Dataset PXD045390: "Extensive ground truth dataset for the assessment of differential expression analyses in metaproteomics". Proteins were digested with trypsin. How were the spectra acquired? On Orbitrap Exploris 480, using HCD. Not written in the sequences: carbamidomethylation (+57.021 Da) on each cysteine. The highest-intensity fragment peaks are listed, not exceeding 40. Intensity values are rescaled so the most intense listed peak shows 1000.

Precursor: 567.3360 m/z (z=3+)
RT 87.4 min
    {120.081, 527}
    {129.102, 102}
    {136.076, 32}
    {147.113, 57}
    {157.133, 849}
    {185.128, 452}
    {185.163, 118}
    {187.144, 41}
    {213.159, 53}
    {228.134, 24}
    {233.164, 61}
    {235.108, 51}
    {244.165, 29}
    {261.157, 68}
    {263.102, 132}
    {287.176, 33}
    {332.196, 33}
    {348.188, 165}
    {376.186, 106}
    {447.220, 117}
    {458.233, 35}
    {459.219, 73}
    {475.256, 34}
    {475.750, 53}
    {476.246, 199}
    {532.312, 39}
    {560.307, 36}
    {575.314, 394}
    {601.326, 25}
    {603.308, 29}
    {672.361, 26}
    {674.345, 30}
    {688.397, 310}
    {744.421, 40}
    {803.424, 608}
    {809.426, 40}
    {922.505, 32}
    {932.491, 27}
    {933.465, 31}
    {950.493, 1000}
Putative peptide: LVAGGGPLLLHAPISER
Probability: 0.90
Modified residues: none
Calculated mass: 1698.9781 Da
Error: +4.7 ppm
Cleavages seen: 5 of 16
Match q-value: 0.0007
From protein: 4-hydroxyproline epimerase (pRL120535, Q1M3T0)
Residues: 19-35
Species: Rhizobium johnstonii
Precursor neutral mass: 1698.986 Da
Stretches of unproven order: L1-V2, A3-L9, P13-R17
Assignments:
185.163 a2
213.159 b2
601.326 y5
672.361 y6
744.421 y15++
809.426 y7
922.505 y8
Apparently also in the isolation window: ALFDIVQSNK [z=2] - y1 147.113, b2 185.128, y2 261.157, b3 332.196, y3 348.188, b4 447.220, y4 476.246, b5 560.307, y5 575.314, y6 688.397, y7 803.424, y8 950.493